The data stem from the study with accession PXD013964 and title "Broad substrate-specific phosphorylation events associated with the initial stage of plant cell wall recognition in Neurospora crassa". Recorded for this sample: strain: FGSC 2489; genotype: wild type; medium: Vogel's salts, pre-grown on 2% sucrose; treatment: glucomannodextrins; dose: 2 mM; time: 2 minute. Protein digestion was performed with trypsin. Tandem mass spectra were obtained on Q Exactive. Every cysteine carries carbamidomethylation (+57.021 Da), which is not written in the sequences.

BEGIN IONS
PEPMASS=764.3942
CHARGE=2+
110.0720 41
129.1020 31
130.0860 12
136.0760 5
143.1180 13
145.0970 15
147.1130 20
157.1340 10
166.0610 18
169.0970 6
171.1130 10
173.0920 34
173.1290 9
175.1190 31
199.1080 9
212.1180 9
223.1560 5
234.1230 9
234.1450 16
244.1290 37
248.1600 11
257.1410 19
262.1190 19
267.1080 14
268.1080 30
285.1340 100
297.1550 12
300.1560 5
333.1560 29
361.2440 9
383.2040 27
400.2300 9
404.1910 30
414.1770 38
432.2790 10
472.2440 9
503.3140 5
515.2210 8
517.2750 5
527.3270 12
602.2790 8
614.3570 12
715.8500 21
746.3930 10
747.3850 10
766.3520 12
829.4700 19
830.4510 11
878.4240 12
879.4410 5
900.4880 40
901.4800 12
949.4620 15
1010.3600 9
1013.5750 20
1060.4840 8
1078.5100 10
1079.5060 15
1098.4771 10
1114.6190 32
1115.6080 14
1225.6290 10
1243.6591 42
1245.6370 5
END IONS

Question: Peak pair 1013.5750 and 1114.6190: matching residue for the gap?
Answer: It works out to 101.0440, which fits threonine (T) (residue mass 101.0477).

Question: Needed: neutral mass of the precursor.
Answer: 1526.774 Da. Working: subtract the proton mass 1.00728 from the m/z, then multiply by 2.

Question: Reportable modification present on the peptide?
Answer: No, none to report.

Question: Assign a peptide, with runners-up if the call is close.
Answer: {"FHETLASQSPAAIR": 0.90}

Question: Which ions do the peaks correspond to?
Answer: 110.0720 imm H, 175.1190 y1, 257.1410 a2, 285.1340 b2, 414.1770 b3, 515.2210 b4, 527.3270 y5, 614.3570 y6, 900.4880 y9, 1013.5750 y10, 1114.6190 y11, 1243.6591 y12

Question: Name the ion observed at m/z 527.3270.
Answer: Identity of m/z 527.3270: y5 - the last 5 residues (PAAIR), charge 1+.